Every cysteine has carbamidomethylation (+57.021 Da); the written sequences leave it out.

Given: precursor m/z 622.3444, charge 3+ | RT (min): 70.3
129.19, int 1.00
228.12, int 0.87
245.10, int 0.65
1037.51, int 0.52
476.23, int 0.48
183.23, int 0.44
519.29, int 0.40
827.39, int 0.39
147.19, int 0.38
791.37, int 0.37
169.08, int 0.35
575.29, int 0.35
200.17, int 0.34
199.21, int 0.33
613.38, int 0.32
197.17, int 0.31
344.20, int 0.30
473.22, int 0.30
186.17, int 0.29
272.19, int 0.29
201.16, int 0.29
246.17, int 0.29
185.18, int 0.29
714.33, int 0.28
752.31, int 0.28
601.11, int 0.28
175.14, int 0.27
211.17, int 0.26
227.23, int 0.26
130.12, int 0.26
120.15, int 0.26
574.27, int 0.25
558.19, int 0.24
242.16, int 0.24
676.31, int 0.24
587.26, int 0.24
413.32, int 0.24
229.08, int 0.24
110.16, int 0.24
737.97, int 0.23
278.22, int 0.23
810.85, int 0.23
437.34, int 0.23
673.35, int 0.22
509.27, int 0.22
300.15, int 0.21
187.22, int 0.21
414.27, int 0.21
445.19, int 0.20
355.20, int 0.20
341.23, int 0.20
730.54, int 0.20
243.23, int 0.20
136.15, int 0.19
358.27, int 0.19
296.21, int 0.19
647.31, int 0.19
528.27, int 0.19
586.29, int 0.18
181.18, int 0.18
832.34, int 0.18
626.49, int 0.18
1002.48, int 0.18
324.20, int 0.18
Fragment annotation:
- 147.19: y(1) +K
- 278.22: y(2) +M
- 528.27: y(4) +HI
- 714.33: y(5) +W
- 827.39: y(6) +L
- 1037.51: y(8) +PI
- 519.29: y(8)²⁺
- 810.85: y(14)²⁺
- 245.10: b(2) +PM[+15.9949]
- 344.20: b(3) +V
- 473.22: b(4) +E
- 586.29: b(5) +I
- 737.97: b(13)²⁺
- 129.19: y(1)-H2O
- 445.19: a(4)
- 110.16: immonium H
Proposed peptide: PM[+15.9949]VEIGGKPILWHIMK
Probability: 99%
Formula: C87H141N21O20S2
Mass error: +0.6 ppm
Bond coverage: 11 of 15
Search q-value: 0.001
Neutral mass: 1864.011 Da
Residues whose order the peaks leave open: P1-M2, G6-K8, P9-I10

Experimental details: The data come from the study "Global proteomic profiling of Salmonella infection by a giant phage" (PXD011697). The sample analysed here came from Salmonella phage SPN3US. Conditions of this sample: material: cells; medium: M9CA medium with glucose. Digestion protease: trypsin. Source instrument: Orbitrap Fusion Lumos. The fragment scans are low resolution (about ±0.5 m/z).